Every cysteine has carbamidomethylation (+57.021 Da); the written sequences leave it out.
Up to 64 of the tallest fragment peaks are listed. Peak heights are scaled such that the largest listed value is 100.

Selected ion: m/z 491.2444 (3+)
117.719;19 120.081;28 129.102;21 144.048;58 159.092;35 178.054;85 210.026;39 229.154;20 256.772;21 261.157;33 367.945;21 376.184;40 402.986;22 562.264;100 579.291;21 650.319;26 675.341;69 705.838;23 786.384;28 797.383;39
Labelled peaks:
261.157,y2 +NK
376.184,y3 +D
562.264,y4 +W
797.383,b8
129.102,y1-H2O
786.384,y6-H2O
579.291,b6-H2O
159.092,immonium W
Assignment: SHGTLTAELWDNK
Probability correct: 0.90
Molecular formula: C64H98N18O22 | Theoretical neutral mass: 1470.7103 Da | Mass error: +0.7 ppm | Share of listed intensity explained: 42% | Cleavages seen: 4 of 12 | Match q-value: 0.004 | Protein match: Protein PRRC2C (PRRC2C, Q9Y520) | Protein positions: 1983-1995 | Protein's organism: Homo sapiens | Measured neutral mass: 1470.711 Da | Cleavage: one end was not made by the enzyme | Order not fixed by the main ion series: S1-E8, N12-K13

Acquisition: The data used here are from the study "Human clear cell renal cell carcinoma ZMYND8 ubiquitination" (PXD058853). Sample organism: Homo sapiens. The study asks how the ubiquitin ligase adaptor SPOP modifies ZMYND8 in clear cell renal cell carcinoma and drives mTOR inhibitor resistance. For this dataset, tagged ZMYND8 was co-expressed with ubiquitin and SPOP in 293T cells and immunopurified (anti-HA or anti-Flag) to map ubiquitination sites. Conditions of this sample: strain: HEK293T; material: cell lysate immunoprecipitate; genotype: overexpression of tagged ZMYND8, ubiquitin and SPOP. Peptides were produced with trypsin as the protease. Instrument = LTQ Orbitrap Elite. The software merged each recognised isotope cluster into one peak at charge 1.